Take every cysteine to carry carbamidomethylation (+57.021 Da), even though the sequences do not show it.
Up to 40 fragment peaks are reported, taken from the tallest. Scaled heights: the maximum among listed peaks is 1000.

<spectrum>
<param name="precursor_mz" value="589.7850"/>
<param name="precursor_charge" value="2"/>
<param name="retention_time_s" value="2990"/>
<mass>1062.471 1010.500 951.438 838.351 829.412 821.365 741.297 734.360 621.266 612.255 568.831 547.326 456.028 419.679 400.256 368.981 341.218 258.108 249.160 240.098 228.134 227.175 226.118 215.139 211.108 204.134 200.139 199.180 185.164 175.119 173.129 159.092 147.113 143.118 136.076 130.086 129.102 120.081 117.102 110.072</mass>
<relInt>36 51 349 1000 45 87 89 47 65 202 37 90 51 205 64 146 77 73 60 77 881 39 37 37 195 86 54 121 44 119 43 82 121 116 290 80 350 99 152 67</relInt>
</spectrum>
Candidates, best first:
#1 VQLPEGCYGR - very strong
Mods: only the fixed ones; Molecular formula: C50H79N15O16S; Bond coverage: 5 of 9; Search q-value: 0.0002; Protein: Uncharacterized protein (GEV33_008960, A0A8J6L9L3); Protein positions: 213-222
Peak annotations: 136.076 is imm. Y | 175.119 is y1+ | 200.139 is a2+ | 211.108 is b2-NH3+ | 228.134 is b2+ | 341.218 is b3+ | 419.679 is y7++ | 612.255 is y5+ | 741.297 is y6+ | 838.351 is y7+ | 951.438 is y8+ | 1062.471 is y9-NH3+

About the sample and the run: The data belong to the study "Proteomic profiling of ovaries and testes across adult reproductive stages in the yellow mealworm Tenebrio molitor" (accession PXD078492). The biological material was derived from Tenebrio molitor. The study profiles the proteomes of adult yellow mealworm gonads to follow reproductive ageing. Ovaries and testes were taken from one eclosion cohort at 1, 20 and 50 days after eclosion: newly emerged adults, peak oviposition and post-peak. Digestion: trypsin. The spectra come from Q Exactive HF, and fragmentation was by HCD.